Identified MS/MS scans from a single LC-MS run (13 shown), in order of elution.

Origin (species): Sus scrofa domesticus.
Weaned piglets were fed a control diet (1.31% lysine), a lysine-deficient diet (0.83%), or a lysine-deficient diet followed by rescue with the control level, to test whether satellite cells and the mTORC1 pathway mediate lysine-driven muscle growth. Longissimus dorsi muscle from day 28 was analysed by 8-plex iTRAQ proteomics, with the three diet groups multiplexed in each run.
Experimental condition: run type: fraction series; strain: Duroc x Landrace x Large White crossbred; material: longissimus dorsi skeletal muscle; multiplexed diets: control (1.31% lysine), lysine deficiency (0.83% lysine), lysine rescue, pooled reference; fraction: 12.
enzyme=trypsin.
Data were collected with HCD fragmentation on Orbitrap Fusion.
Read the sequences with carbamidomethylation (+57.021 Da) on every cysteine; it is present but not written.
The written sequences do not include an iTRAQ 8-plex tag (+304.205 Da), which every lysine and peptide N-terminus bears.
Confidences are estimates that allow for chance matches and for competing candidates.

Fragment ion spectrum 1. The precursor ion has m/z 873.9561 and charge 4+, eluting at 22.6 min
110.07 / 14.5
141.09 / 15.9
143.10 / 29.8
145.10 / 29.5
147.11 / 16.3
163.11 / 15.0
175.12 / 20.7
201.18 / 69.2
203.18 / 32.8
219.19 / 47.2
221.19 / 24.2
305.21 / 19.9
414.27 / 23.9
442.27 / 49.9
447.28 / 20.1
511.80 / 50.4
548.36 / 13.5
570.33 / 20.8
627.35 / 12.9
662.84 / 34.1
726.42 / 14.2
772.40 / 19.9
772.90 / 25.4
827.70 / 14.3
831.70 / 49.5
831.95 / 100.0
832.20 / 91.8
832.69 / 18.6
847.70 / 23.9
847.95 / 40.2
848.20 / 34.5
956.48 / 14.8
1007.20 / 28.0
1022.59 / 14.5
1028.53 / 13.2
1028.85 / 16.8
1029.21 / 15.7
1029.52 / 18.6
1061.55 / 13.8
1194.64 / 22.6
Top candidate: HQGVMVGMGQKDCYVGDEAQSKR
How sure: good, 90%
Theoretical neutral mass: 3491.7840 Da | Intensity explained: 23% | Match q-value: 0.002 | Neutral mass: 3491.795 Da | Order taken from the database: M5-V15, G16-D17, A19-K22
Ion assignments:
  175.12 y1
  447.28 y5^2+
  1022.59 y6
  511.80 y6^2+
  1194.64 y8
  442.27 b1
  570.33 b2
  627.35 b3
  726.42 b4
  414.27 a1
  110.07 Imm-H

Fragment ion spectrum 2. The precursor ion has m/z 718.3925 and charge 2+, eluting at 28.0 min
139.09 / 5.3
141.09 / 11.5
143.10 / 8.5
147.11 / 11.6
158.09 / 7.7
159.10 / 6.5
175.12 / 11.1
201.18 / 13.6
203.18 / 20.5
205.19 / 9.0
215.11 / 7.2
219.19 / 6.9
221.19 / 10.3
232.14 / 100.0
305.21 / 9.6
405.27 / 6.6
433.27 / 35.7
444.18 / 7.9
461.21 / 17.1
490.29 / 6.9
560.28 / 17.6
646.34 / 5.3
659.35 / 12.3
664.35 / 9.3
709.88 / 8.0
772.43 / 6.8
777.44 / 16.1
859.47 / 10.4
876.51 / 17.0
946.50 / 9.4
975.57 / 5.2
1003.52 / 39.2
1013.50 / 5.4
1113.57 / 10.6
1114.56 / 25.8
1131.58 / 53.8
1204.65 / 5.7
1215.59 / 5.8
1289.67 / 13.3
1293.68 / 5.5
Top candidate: QGSSLVVGGDGR
How sure: firm, 99%
Theoretical neutral mass: 1434.7734 Da | Intensity explained: 61% | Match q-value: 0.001 | Neutral mass: 1434.770 Da | Order taken from the database: G8-D10
Ion assignments:
  175.12 y1
  232.14 y2
  461.21 y5
  560.28 y6
  659.35 y7
  772.43 y8
  859.47 y9
  946.50 y10
  1003.52 y11
  433.27 b1
  490.29 b2
  664.35 b4
  777.44 b5
  876.51 b6
  975.57 b7
  1204.65 b10
  158.09 y1-NH3
  215.11 y2-NH3
  444.18 y5-NH3
  646.34 b4-H2O
  405.27 a1
  709.88 p-NH3^2+

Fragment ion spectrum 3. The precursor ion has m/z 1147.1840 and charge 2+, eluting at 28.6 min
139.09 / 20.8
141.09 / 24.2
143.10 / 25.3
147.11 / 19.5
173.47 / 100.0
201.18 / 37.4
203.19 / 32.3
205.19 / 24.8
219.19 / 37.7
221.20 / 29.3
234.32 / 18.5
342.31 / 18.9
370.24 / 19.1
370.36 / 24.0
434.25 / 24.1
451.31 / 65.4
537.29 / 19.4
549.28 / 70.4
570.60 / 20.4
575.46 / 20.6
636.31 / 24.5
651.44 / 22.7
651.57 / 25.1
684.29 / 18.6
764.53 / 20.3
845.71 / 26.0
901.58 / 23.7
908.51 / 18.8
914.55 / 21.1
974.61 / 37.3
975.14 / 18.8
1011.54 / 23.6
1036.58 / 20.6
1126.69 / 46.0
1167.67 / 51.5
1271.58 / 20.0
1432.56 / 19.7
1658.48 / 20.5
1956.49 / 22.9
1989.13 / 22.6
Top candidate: EDSVKPGAHLTVK
How sure: firm, 99%
Theoretical neutral mass: 2292.3570 Da | Intensity explained: 30% | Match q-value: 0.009 | Neutral mass: 2292.353 Da | Order taken from the database: V4-K5, P6-A8, T11-V12
Ion assignments:
  451.31 y1
  651.44 y3
  764.53 y4
  901.58 y5
  1126.69 y8
  434.25 b1
  549.28 b2
  636.31 b3
  1167.67 b5

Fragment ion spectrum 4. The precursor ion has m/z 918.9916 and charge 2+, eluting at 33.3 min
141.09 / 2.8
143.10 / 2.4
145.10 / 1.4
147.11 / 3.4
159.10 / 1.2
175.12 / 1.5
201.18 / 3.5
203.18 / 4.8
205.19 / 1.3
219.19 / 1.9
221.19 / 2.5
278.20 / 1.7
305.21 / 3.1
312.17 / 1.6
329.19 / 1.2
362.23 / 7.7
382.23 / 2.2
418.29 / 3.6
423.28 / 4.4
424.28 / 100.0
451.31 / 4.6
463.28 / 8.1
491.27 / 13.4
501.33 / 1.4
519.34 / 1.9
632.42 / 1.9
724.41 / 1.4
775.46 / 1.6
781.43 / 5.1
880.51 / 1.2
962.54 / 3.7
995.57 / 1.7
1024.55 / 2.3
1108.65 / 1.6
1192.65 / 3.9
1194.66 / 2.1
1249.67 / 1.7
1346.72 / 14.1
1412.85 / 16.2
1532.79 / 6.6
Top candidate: GEPGPAGSVGPAGAVGPR
How sure: firm, 99%
Theoretical neutral mass: 1835.9797 Da | Intensity explained: 26% | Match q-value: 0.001 | Neutral mass: 1835.969 Da | Order taken from the database: P5-A6, G7-S8, P11-V15, G16-P17
Ion assignments:
  175.12 y1
  329.19 y3
  724.41 y8
  781.43 y9
  880.51 y10
  1024.55 y12
  1192.65 y14
  1249.67 y15
  1346.72 y16
  362.23 b1
  491.27 b2
  312.17 y3-NH3
  463.28 a2

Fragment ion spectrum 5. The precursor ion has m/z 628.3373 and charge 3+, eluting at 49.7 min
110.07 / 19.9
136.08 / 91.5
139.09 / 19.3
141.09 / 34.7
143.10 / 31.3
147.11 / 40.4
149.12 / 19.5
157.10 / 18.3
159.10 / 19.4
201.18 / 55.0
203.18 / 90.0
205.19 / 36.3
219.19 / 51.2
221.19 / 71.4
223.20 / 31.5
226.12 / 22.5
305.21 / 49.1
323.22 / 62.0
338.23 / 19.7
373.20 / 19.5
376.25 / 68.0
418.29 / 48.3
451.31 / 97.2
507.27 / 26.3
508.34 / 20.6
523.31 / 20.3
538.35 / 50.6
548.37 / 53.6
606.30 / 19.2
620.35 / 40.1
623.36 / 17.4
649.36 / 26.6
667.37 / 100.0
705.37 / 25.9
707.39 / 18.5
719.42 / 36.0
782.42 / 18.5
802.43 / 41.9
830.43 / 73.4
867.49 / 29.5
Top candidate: AFSGYLGTDESK
How sure: firm, 99%
Theoretical neutral mass: 1881.9934 Da | Intensity explained: 36% | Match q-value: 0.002 | Neutral mass: 1881.990 Da | Order taken from the database: S3-G4, L6-T8, D9-E10
Ion assignments:
  451.31 y1
  538.35 y2
  782.42 y4
  376.25 b1
  523.31 b2
  667.37 b4
  830.43 b5
  649.36 b4-H2O
  802.43 a5
  136.08 Imm-Y

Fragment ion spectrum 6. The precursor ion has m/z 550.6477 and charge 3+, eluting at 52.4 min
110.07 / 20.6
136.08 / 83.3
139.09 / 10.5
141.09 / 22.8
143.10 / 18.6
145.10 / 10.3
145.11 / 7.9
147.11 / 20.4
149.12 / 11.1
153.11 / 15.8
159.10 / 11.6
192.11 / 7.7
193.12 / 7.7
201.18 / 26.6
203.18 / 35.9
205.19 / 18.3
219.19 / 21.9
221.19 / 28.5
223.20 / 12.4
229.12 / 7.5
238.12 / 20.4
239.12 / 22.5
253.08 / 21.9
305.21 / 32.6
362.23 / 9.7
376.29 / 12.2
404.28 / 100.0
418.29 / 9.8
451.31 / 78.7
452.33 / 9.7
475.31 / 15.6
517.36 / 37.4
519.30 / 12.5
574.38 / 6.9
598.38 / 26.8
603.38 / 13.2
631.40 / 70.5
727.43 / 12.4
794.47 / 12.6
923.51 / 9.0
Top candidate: VINYEEFK
How sure: firm, 99%
Theoretical neutral mass: 1648.9286 Da | Intensity explained: 47% | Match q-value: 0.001 | Neutral mass: 1648.921 Da | Order taken from the database: none
Ion assignments:
  451.31 y1
  598.38 y2
  727.43 y3
  404.28 b1
  517.36 b2
  631.40 b3
  794.47 b4
  923.51 b5
  376.29 a1
  136.08 Imm-Y

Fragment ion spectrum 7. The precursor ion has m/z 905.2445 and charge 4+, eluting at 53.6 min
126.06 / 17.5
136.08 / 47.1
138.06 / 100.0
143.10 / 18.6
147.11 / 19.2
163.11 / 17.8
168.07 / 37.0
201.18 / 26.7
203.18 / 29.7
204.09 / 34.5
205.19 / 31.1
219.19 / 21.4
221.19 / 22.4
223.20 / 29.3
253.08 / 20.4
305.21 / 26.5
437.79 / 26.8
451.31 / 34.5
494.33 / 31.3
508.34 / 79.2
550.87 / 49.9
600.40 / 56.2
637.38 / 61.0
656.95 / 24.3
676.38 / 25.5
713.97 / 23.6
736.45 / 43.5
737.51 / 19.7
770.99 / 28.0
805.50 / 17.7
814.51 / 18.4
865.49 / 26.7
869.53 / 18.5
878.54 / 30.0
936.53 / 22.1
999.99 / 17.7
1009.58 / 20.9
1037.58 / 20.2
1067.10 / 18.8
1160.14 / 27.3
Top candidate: KHILVINNSQFDDEGVYTAEVEGK
How sure: firm, 99%
Theoretical neutral mass: 3616.9505 Da | Intensity explained: 60% | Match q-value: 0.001 | Neutral mass: 3616.949 Da | Order taken from the database: F11-D12, E14-G15, V16-Y17
Ion assignments:
  451.31 y1
  508.34 y2
  637.38 y3
  736.45 y4
  865.49 y5
  936.53 y6
  1037.58 y7
  737.51 b1
  437.79 b2^2+
  494.33 b3^2+
  550.87 b4^2+
  600.40 b5^2+
  656.95 b6^2+
  713.97 b7^2+
  770.99 b8^2+
  814.51 b9^2+
  878.54 b10^2+
  1009.58 b12^2+
  1067.10 b13^2+
  1160.14 b15^2+
  805.50 b9-H2O^2+
  869.53 b10-H2O^2+
  136.08 Imm-Y

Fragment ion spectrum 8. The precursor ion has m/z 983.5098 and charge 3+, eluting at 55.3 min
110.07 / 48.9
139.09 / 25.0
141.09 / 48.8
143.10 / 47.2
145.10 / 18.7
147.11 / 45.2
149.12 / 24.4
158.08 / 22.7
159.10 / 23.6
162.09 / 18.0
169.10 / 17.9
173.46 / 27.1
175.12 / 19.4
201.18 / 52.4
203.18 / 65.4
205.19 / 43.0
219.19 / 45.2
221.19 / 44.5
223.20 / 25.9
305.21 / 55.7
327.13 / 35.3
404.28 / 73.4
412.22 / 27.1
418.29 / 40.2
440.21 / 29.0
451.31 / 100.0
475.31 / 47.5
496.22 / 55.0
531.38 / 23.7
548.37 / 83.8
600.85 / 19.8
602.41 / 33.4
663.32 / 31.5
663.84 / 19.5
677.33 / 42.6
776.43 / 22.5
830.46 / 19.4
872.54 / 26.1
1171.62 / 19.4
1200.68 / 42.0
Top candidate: ILAHLTGTEFM[Oxidation]QDPDEEHLK
How sure: good, 90%
Theoretical neutral mass: 2947.5211 Da | Intensity explained: 18% | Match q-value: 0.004 | Neutral mass: 2947.508 Da | Order taken from the database: H4-D13, P14-L19
Ion assignments:
  451.31 y1
  1171.62 y7
  418.29 b1
  531.38 b2
  602.41 b3
  110.07 Imm-H

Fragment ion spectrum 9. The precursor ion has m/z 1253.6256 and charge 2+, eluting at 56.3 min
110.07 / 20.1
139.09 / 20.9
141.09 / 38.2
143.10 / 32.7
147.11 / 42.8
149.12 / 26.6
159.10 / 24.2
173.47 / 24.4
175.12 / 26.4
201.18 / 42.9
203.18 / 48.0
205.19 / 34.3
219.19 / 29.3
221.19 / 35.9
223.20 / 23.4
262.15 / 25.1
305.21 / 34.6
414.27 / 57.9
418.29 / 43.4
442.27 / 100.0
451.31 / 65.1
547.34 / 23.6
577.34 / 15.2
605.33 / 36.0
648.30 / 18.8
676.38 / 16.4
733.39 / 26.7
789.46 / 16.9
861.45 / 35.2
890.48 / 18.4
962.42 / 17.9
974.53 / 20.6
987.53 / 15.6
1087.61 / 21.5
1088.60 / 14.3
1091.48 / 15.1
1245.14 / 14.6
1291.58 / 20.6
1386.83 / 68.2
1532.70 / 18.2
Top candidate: HYQQLLQSLEQGEQEESR
How sure: firm, 99%
Theoretical neutral mass: 2505.2402 Da | Intensity explained: 40% | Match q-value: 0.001 | Neutral mass: 2505.237 Da | Order taken from the database: S8-L9, Q11-E13, Q14-E16
Ion assignments:
  175.12 y1
  262.15 y2
  648.30 y5
  962.42 y8
  1091.48 y9
  1291.58 y11
  1532.70 y13
  442.27 b1
  605.33 b2
  733.39 b3
  861.45 b4
  974.53 b5
  1087.61 b6
  414.27 a1
  577.34 a2
  1245.14 p-NH3^2+
  110.07 Imm-H

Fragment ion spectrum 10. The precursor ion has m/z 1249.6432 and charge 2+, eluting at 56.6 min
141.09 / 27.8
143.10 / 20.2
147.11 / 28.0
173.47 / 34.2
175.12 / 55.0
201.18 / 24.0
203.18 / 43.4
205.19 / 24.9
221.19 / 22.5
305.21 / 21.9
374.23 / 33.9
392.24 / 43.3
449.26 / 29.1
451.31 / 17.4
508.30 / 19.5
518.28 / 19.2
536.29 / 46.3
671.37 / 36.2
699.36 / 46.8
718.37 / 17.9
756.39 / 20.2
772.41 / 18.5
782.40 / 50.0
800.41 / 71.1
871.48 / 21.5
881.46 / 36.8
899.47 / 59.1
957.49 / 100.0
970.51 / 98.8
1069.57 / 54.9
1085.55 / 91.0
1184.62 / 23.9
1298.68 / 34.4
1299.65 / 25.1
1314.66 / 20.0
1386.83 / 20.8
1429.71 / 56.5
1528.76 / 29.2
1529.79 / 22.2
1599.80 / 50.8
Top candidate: SGSYTVAVMNVGAPAAGMNAAVR
How sure: firm, 99%
Theoretical neutral mass: 2497.2724 Da | Intensity explained: 76% | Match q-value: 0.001 | Neutral mass: 2497.272 Da | Order taken from the database: G12-A13, P14-A16, G17-V22
Ion assignments:
  175.12 y1
  718.37 y7
  957.49 y10
  1085.55 y12
  1184.62 y13
  1298.68 y14
  1429.71 y15
  1528.76 y16
  1599.80 y17
  392.24 b1
  449.26 b2
  536.29 b3
  699.36 b4
  800.41 b5
  899.47 b6
  970.51 b7
  1069.57 b8
  1314.66 b10
  756.39 y16-NH3^2+
  518.28 b3-H2O
  782.40 b5-H2O
  881.46 b6-H2O
  508.30 a3
  671.37 a4
  772.41 a5
  871.48 a6

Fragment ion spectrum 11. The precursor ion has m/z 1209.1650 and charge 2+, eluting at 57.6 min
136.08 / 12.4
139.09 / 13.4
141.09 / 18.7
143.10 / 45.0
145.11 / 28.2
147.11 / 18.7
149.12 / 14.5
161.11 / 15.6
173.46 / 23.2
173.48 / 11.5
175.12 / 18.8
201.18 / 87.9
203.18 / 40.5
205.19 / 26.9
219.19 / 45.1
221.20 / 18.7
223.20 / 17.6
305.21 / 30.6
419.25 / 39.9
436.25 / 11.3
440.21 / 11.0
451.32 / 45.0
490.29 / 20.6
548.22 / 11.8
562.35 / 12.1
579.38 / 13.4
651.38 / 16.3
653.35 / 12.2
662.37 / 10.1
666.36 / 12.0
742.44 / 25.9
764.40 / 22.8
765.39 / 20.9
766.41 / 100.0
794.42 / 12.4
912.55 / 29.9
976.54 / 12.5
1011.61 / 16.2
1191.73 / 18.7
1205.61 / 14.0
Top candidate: NAYEESLDQLETLKR
How sure: good, 90%
Theoretical neutral mass: 2416.3059 Da | Intensity explained: 18% | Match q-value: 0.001 | Neutral mass: 2416.315 Da | Order taken from the database: E4-D8, Q9-K14
Ion assignments:
  175.12 y1
  1191.73 y7
  419.25 b1
  490.29 b2
  653.35 b3
  764.40 b4-H2O
  136.08 Imm-Y
  305.21 cleaved tag

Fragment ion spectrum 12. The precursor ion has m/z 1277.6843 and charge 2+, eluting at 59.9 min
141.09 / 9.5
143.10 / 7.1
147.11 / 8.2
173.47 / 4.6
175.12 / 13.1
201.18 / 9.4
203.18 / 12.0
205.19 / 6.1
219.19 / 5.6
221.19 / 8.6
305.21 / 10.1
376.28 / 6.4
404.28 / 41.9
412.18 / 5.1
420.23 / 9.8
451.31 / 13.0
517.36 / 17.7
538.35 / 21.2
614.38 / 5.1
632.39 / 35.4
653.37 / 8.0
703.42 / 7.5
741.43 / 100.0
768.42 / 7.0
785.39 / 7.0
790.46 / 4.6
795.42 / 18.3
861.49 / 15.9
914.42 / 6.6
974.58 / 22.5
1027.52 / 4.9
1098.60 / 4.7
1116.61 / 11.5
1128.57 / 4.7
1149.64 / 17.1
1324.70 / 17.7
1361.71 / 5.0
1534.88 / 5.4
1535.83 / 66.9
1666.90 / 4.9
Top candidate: TYTDELTPIESSVTVYK
How sure: good, 90%
Theoretical neutral mass: 2553.3675 Da | Intensity explained: 7% | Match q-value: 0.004 | Neutral mass: 2553.354 Da | Order taken from the database: T1-D4, P8-V15
Ion assignments:
  451.31 y1
  614.38 y2
  785.39 b4
  914.42 b5
  1027.52 b6
  1128.57 b7

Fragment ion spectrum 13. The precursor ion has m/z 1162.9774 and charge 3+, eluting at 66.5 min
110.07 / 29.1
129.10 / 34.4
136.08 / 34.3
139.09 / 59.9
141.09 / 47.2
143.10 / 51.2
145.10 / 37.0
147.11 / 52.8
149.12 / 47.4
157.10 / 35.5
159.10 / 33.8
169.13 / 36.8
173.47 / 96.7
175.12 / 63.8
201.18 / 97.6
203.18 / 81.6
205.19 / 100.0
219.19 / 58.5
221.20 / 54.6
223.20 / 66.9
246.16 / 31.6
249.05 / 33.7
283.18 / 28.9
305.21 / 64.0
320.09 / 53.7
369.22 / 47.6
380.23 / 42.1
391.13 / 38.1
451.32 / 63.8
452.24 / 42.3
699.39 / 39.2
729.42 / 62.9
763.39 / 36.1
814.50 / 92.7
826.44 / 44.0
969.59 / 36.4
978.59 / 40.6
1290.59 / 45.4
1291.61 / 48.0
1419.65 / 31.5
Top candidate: KKLETDISQIQGEMEDIIQEAR
How sure: good, 90%
Theoretical neutral mass: 3485.9168 Da | Intensity explained: 20% | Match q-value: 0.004 | Neutral mass: 3485.910 Da | Order taken from the database: K1-D6, I7-Q9, I10-Q11, G12-D16, I17-E20
Ion assignments:
  175.12 y1
  246.16 y2
  729.42 y6
  1290.59 y11
  814.50 b6^2+
  978.59 b9^2+
  826.44 y7-H2O
  969.59 b9-H2O^2+